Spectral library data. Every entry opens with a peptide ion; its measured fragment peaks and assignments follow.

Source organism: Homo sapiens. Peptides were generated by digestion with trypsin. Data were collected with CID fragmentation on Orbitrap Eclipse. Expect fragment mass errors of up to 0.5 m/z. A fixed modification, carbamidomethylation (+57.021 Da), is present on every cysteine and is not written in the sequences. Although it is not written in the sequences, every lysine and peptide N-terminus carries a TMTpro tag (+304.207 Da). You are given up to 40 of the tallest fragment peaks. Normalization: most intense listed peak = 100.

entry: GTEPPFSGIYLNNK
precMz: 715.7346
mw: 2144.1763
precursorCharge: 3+
mz: [451.3,469.7,478.3,530.4,539.4,565.4,566.4,581.9,590.5,592.3,593.3,596.0,605.4,606.5,647.0,662.4,663.6,677.5,678.5,679.4,680.3,694.3,704.4,734.1,762.4,771.1,772.0,775.5,777.6,791.5,792.5,839.6,848.1,849.0,875.5,938.5,955.5,1077.6,1190.7,1191.6]
intensity: [41,13,15,30,15,31,9,11,23,57,14,100,52,18,30,22,11,97,14,61,32,13,44,33,24,68,14,12,13,19,25,12,59,12,13,16,18,16,22,12]
ion: ["y_1+",null,"y_5++","b_8-H2O++","b_8++","y_2+","y_2+ isotope",null,null,"b_3+","b_3+ isotope","b_9++",null,null,null,"y_3-NH3+","y_3-NH3+ isotope","b_10++",null,"y_3+",null,null,null,"b_11++",null,null,null,"y_4-NH3+","y_11++",null,"y_4+",null,"b_13++",null,null,"y_5-NH3+","y_5+","b_8+","b_9+","b_9+ isotope"]
Chance of being right: 0.99

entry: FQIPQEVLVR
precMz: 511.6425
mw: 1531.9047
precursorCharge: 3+
mz: [179.1,226.2,274.3,290.8,292.2,327.2,347.3,352.3,355.1,365.7,380.2,387.3,395.8,412.1,420.9,422.4,451.5,452.3,477.4,483.3,486.3,493.4,494.2,524.5,573.9,579.5,580.4,581.4,615.4,630.5,680.0,692.5,693.5,694.4,730.5,743.4,840.5,841.6,843.6,844.6]
intensity: [2,2,2,5,2,4,13,2,2,1,5,3,2,3,100,7,2,2,3,2,3,4,2,3,7,3,26,4,4,6,6,4,49,10,4,2,33,9,9,3]
ion: [null,null,null,null,null,null,"b_3++",null,null,null,null,"y_3+",null,null,"y_7++",null,null,"b_1+","y_8++",null,"y_4+",null,null,"b_6++","b_7++",null,"b_2+","b_2+ isotope","y_5+","b_8++","b_9++",null,"b_3+","b_3+ isotope",null,"y_6+","y_7+","y_7+ isotope",null,null]
Chance of being right: 0.99

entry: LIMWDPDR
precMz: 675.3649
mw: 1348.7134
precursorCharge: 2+
mz: [387.2,388.1,418.3,451.3,485.5,531.4,558.3,582.3,583.5,584.4,593.0,595.4,597.8,622.1,628.5,651.5,652.5,653.5,654.4,657.2,662.5,663.5,690.6,721.1,722.0,727.9,728.5,786.7,787.5,791.8,792.6,932.4,962.7,963.5,964.5,1175.7,1189.6,1192.6,1194.6,1195.6]
intensity: [54,6,5,10,4,6,5,5,4,5,4,7,5,4,4,3,5,4,5,4,7,5,11,5,4,10,9,10,7,5,4,5,5,100,20,7,3,3,5,4]
ion: ["y_3+","y_3+ isotope","b_1+",null,null,"b_2+",null,null,null,null,null,null,null,null,null,null,null,null,null,null,"b_3+",null,null,null,null,null,null,null,null,null,null,"y_7+",null,"b_5+","b_5+ isotope","b_7+",null,null,null,null]
Chance of being right: 0.95